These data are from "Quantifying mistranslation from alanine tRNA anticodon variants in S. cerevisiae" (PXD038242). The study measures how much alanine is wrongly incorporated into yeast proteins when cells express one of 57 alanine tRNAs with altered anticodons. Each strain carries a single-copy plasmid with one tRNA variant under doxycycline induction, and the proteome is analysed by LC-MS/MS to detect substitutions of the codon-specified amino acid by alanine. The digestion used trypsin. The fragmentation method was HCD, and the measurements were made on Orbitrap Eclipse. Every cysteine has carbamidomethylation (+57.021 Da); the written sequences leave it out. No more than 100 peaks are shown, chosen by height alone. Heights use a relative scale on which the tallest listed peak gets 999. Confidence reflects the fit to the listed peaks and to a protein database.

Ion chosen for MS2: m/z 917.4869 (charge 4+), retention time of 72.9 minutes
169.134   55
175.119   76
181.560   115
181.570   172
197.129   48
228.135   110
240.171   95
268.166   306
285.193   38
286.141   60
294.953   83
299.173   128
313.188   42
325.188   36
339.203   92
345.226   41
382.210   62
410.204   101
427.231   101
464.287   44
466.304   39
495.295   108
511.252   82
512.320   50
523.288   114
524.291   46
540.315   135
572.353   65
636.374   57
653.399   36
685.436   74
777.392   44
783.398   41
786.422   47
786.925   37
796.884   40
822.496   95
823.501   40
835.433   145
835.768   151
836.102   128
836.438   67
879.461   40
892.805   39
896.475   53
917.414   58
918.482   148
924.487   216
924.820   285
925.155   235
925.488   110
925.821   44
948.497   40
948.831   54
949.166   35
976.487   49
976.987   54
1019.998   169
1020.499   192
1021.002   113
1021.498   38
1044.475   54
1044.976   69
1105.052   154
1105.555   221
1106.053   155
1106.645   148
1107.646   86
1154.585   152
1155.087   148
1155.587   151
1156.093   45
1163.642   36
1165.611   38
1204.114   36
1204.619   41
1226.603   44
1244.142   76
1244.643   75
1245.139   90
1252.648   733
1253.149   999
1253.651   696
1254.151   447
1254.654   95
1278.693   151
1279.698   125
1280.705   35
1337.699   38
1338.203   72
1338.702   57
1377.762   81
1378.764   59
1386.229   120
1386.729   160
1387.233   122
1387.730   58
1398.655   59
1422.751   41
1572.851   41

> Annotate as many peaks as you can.
mz,ion
175.119,y1
345.226,y3
572.353,y5
685.436,y6
822.496,y7
1106.645,y10
1278.693,y12
1377.762,y13
786.422,y15^2+
976.487,y18^2+
1019.998,y19^2+
1105.052,y20^2+
1154.585,y21^2+
1204.114,y22^2+
1252.648,y23^2+
835.433,y23^3+
1337.699,y24^2+
1386.229,y25^2+
924.487,y25^3+
228.135,b2
299.173,b3
427.231,b5
540.315,b6
653.399,b7
1163.642,b12
1244.142,y23-NH3^2+
410.204,b5-NH3
523.288,b6-NH3
636.374,b7-NH3
879.461,b10-NH3
512.320,a6
169.134,internal PV-CO
197.129,internal PV
240.171,internal PK[Acetyl]-CO
268.166,internal PK[Acetyl]
286.141,internal IGD
313.188,internal AAGL
339.203,internal APK[Acetyl]
464.287,internal PK[Acetyl]PV
466.304,internal K[Acetyl]PVV
524.291,b6-NH3 isotope
786.925,y15^2+ isotope
823.501,y7 isotope
835.768,y23^3+ isotope
836.102,y23^3+ 2nd isotope
836.438,y23^3+ 3rd isotope
924.820,y25^3+ isotope
925.155,y25^3+ 2nd isotope
925.488,y25^3+ 3rd isotope
976.987,y18^2+ isotope
1020.499,y19^2+ isotope
1021.002,y19^2+ 2nd isotope
1021.498,y19^2+ 3rd isotope
1105.555,y20^2+ isotope
1106.053,y20^2+ 2nd isotope
1107.646,y10 isotope
1155.087,y21^2+ isotope
1155.587,y21^2+ 2nd isotope
1156.093,y21^2+ 3rd isotope
1204.619,y22^2+ isotope
1244.643,y23-NH3^2+ isotope
1245.139,y23-NH3^2+ 2nd isotope
1253.149,y23^2+ isotope
1253.651,y23^2+ 2nd isotope
1254.151,y23^2+ 3rd isotope
1279.698,y12 isotope
1280.705,y12 2nd isotope
1338.203,y24^2+ isotope
1338.702,y24^2+ 2nd isotope
1378.764,y13 isotope
1386.729,y25^2+ isotope
1387.233,y25^2+ 2nd isotope
1387.730,y25^2+ 3rd isotope

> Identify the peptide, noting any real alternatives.
LNAAGLIGDAPK[Acetyl]PVVK[Acetyl]SCGYGHVGDGNIHLNIAVR (90%)

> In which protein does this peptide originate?
D-2-hydroxyglutarate--pyruvate transhydrogenase DLD3 (DLD3, P39976), residues 392 to 426.

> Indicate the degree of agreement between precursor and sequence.
Calculated m/z 917.4848 implies an error of +2.3 ppm.